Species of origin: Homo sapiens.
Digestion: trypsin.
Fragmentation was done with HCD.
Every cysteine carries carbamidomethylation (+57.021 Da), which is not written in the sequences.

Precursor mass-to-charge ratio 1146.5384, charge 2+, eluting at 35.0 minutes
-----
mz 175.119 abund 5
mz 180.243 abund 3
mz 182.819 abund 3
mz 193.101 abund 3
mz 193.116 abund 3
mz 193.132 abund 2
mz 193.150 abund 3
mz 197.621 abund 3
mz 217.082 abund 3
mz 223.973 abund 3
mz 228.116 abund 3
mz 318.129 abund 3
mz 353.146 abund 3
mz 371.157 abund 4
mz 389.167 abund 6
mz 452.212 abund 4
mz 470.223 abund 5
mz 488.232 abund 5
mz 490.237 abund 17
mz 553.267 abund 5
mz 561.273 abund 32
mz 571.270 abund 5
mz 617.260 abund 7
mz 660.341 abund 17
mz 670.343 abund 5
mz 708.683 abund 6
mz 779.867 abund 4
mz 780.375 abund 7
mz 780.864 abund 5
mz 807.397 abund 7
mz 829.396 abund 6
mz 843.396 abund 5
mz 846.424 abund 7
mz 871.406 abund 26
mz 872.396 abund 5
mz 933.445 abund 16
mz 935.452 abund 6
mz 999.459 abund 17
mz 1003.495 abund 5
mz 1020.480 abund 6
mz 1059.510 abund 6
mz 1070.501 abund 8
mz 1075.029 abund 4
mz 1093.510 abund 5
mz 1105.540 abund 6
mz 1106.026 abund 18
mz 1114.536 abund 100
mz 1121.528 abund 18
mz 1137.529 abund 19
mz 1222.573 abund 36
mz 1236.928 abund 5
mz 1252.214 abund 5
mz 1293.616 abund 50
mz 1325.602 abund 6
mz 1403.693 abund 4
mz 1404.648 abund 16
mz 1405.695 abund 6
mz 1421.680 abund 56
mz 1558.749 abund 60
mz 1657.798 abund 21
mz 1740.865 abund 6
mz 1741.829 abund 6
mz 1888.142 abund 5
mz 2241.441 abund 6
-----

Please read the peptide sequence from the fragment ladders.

The precursor's neutral mass is 2291.062 Da, given m/z 1146.5384 and charge 2+.

y series read C-terminus first; origin at water plus a proton (19.018):
y1 175.119: +156.101 = R
y ion 490.237: +315.118 = a mass that would fit E + W
y ion 561.273: +71.036 = A
y ion 660.341: +99.068 = V
y ion 846.424: +186.083 = W
y ion 933.445: +87.021 = S
y ion 1020.480: +87.035 = S
y ion 1121.528: +101.048 = T
y ion 1222.573: +101.045 = T
y ion 1293.616: +71.043 = A
y ion 1421.680: +128.064 = Q
y ion 1558.749: +137.069 = H
y ion 1657.798: +99.049 = V
Going from the last y ion to the whole peptide (MH+): 634.27 = a gap (residues unknown)

b ions in order from the N-terminus, measured from a proton (1.007):
b ion 389.167: +388.160 = a gap (residues unknown)
b ion 488.232: +99.065 = V
b ion 871.406: +383.174 = a gap (residues unknown)
b ion 999.459: +128.053 = Q
b ion 1070.501: +71.042 = A

Across the two ladders, b 488.232 to the complement of y 1657.798: 147.05 = M(+15.99)

Combined: [388.160 Da]VM(ox)VHQATTSSWVA[315.118 Da]R. These steps give only the mass of each gap.

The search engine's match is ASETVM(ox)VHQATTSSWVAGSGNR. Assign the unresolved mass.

388.160 Da is ASET, whose residues add up to 388.159.
315.118 Da is GSGN, whose residues add up to 315.118.
Calculated mass 2291.060 Da; observed 2291.062 Da.

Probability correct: 0.99
Peak annotations: 175.119 y1 | 490.237 y5 | 561.273 y6 | 660.341 y7 | 846.424 y8 | 933.445 y9 | 1020.480 y10 | 1121.528 y11 | 1222.573 y12 | 1293.616 y13 | 1421.680 y14 | 1558.749 y15 | 779.867 y15^2+ | 1657.798 y16 | 829.396 y16^2+ | 389.167 b4 | 488.232 b5 | 871.406 b8 | 999.459 b9 | 1070.501 b10 | 1403.693 y14-H2O | 1404.648 y14-NH3 | 371.157 b4-H2O | 470.223 b5-H2O | 571.270 b6-CH4SO | 617.260 b6-H2O | 670.343 b7-CH4SO | 807.397 b8-CH4SO | 935.452 b9-CH4SO | 843.396 a8 | 1114.536 prec-CH4SO^2+ | 1137.529 prec-H2O^2+ | 217.082 internal SE | 318.129 internal SET | 780.375 y15^2+ iso1